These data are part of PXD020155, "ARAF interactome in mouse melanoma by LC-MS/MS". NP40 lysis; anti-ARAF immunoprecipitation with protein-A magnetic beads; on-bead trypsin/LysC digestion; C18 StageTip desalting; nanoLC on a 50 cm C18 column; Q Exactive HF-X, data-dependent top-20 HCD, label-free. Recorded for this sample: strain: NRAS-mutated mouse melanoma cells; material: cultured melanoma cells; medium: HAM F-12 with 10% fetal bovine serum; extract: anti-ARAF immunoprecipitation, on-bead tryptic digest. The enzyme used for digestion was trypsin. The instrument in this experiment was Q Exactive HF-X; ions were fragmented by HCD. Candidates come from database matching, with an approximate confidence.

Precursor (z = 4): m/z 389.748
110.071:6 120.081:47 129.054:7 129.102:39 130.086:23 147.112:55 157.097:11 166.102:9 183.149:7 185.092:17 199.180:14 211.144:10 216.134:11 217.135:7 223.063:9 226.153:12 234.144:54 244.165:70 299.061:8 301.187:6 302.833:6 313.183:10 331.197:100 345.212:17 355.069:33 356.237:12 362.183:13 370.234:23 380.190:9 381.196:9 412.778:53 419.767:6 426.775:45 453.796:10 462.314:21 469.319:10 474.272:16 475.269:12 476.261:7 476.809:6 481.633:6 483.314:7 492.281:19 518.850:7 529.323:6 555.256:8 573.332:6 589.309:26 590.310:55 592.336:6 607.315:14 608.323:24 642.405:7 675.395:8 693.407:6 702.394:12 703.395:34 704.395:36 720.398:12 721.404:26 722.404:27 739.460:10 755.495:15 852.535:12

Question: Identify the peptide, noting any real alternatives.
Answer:
  LPFRKPLIVFTPK, 99%

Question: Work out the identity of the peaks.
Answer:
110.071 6 n/a
120.081 47 F immonium
129.054 7 n/a
129.102 39 y1-H2O
130.086 23 y1-NH3
147.112 55 y1
157.097 11 n/a
166.102 9 n/a
183.149 7 a2
185.092 17 n/a
199.180 14 n/a
211.144 10 b2
216.134 11 n/a
217.135 7 n/a
223.063 9 n/a
226.153 12 y2-H2O
234.144 54 n/a
244.165 70 y2
299.061 8 n/a
301.187 6 n/a
302.833 6 n/a
313.183 10 n/a
331.197 100 n/a
345.212 17 y3
355.069 33 n/a
356.237 12 n/a
362.183 13 n/a
370.234 23 b6++
380.190 9 n/a
381.196 9 n/a
412.778 53 n/a
419.767 6 n/a
426.775 45 b7++
453.796 10 n/a
462.314 21 n/a
469.319 10 n/a
474.272 16 y4-H2O
475.269 12 n/a
476.261 7 n/a
476.809 6 n/a
481.633 6 y12+++
483.314 7 b8++
492.281 19 y4
518.850 7 n/a
529.323 6 PFRK internal
555.256 8 n/a
573.332 6 y5-H2O
589.309 26 n/a
590.310 55 n/a
592.336 6 n/a
607.315 14 n/a
608.323 24 n/a
642.405 7 b5
675.395 8 n/a
693.407 6 n/a
702.394 12 n/a
703.395 34 n/a
704.395 36 n/a
720.398 12 n/a
721.404 26 n/a
722.404 27 n/a
739.460 10 b6
755.495 15 n/a
852.535 12 b7

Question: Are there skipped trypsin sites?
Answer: Total missed: 1 (after R4).

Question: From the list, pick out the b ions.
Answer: b2, b5, b6, b7 and b8.